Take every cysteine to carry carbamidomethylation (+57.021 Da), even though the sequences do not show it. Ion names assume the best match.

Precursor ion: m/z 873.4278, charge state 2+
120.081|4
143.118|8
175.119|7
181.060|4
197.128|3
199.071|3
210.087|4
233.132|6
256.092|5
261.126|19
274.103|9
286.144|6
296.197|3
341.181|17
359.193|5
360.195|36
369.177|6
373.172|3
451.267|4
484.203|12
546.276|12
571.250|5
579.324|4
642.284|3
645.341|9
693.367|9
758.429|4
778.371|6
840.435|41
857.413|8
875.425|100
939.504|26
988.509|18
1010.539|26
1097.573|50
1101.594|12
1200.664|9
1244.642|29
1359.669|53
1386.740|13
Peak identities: immonium F 120.081 | y1 175.119 | b2-H2O 199.071 | b3-H2O 256.092 | b3 274.103 | b4-H2O 369.177 | int(SGID) 373.172 | y3 451.267 | b5-H2O 484.203 | y4 579.324 | y5 693.367 | y6 840.435 | y7 939.504 | y8 1010.539 | y9 1097.573 | y10 1244.642 | y11 1359.669
Potential peptides: {"ESGIDFSAVFNQYLR": "99%"}
Elemental formula: C79H116N20O25
Intensity explained: 48%
Bonds covered: 11 of 14
Order not shown by the fragments: E1-G3, Y13-L14

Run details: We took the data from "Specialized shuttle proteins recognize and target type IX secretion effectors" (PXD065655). organism=Flavobacterium johnsoniae. Sample details: strain: CJ1827 (streptomycin-resistant derivative of ATCC 17061); material: cell lysate; medium: Casitone Yeast Extract (CYE); extract: anti-GFP co-immunoprecipitation after DSSO cross-linking. Digest: trypsin. Analysis was carried out on Q Exactive Plus. Where isotope peaks gave a fragment's charge, it was converted to its singly charged m/z.